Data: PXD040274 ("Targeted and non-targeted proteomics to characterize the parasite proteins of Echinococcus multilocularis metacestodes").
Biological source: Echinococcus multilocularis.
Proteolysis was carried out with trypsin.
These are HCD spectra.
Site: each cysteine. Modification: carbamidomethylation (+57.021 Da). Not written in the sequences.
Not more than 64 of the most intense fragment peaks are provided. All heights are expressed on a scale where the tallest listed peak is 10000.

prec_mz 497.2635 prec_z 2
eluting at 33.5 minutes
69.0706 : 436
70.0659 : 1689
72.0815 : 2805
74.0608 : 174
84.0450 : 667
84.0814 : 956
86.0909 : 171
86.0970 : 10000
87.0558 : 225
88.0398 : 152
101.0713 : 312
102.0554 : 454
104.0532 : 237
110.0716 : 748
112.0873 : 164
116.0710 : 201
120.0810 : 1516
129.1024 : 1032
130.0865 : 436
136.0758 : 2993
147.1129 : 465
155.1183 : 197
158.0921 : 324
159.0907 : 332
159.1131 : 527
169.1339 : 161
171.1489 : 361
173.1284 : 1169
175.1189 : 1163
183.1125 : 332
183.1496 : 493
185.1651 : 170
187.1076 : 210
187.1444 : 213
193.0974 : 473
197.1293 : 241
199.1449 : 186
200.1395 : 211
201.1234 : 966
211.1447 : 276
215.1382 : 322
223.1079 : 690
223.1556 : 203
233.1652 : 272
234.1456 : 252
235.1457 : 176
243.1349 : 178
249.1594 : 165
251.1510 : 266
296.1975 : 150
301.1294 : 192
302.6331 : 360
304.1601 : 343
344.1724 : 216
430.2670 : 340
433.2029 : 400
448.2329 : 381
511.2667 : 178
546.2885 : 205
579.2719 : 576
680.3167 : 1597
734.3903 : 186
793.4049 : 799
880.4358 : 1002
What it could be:
1. ISITMSWR: near certain
Chemical formula: C44H72N12O12S; Monoisotopic mass: 992.5113 Da; Error: +1.1 ppm; Share of listed intensity explained: 47%; Bonds covered: 6 of 7; Precursor neutral mass: 992.512 Da
Annotated peaks:
175.1189  y(1)
448.2329  y(3)
579.2719  y(4)
680.3167  y(5)
793.4049  y(6)
880.4358  y(7)
201.1234  b(2)
158.0921  y(1)-NH3
344.1724  y(2)-NH3
183.1125  b(2)-H2O
296.1975  b(3)-H2O
173.1284  a(2)
187.1444  internal IT-CO
197.1293  internal IT-H2O
215.1382  internal IT
74.0608  imm. T
86.0970  imm. L/I
104.0532  imm. M
112.0873  imm. R-NH3
159.0907  imm. W